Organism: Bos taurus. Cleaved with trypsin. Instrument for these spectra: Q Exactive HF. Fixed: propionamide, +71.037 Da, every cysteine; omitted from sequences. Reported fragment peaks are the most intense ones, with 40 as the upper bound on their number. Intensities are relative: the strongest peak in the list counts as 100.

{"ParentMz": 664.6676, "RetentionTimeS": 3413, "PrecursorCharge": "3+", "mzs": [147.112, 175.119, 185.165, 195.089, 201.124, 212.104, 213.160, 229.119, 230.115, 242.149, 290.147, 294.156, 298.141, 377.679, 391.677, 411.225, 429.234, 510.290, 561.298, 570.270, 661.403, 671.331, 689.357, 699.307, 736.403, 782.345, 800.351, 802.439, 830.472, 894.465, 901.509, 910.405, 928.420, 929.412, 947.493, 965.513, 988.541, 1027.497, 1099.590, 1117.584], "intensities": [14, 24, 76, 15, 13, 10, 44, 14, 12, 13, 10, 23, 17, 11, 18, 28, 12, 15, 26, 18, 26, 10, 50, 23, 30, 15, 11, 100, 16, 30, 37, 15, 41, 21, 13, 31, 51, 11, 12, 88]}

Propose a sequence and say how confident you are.
GHVFEETQVAGTPM(+15.99)FVVK
ID confidence: almost certain, 99%

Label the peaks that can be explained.
ion	m/z
b8	928.42
y9	965.51
y6	736.40
y8	894.47
b6	699.31
b3	294.16
b7-H2O^2+	391.68
b5	570.27
y8-CH4SO	830.47
b8-H2O	910.41
b7-H2O	782.35
b2	195.09
y1	147.11
y9-H2O	947.49
int AGT	230.12
b7	800.35
b9	1027.50
int AGT-H2O	212.10
Likely co-fragmented peptide: LVESVIQTAVDR, 2+, precursor 665.37. Ions: y1 175.12, b2 213.16, y2 290.15, b4 429.23, y5 561.30, y6 689.36, y7 802.44, y8 901.51, y9 988.54, y10 1117.58